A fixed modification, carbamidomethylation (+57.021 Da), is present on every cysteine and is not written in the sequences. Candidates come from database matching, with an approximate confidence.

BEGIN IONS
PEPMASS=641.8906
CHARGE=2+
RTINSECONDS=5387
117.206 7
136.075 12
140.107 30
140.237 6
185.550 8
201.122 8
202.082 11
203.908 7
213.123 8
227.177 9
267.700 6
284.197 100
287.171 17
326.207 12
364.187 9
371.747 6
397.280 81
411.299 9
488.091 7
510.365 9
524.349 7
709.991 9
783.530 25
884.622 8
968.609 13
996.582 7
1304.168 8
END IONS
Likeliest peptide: unidentified
Observed mass: 1281.767 Da

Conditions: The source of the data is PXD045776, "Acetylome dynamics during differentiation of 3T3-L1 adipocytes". Sample from Mus musculus. Conditions of this sample: strain: 3T3-L1; material: differentiating adipocyte cells; extract: acetyl-lysine peptide immunoaffinity enrichment. Protease: trypsin. The data come from Q Exactive HF.